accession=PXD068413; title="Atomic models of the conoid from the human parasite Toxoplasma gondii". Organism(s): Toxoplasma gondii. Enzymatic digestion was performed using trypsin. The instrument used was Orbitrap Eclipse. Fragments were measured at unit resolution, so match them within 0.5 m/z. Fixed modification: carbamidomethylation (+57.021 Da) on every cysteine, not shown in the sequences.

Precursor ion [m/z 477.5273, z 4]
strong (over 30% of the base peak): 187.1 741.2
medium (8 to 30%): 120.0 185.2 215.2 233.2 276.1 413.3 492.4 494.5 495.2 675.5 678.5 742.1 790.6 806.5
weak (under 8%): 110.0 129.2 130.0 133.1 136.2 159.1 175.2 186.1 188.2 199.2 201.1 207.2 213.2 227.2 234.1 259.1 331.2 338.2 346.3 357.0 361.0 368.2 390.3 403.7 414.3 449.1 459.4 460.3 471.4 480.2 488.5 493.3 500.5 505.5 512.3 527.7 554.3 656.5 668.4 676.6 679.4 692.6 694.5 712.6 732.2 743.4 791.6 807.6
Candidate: TLLVPNRLPLDYVHTR (0.99)
Mods: none
Matched intensity: 38%
Species: Toxoplasma gondii
Measured neutral mass: 1906.080 Da
Residues the ladder does not order: T1-L2, P5-D11, H14-T15
Labelled peaks:
  175.2 y1
  413.3 y3
  512.3 y4
  675.5 y5
  741.2 y12++
  790.6 y13++
  215.2 b2
  187.1 a2
  136.2 Y immonium
  414.3 y3 isotope
  676.6 y5 isotope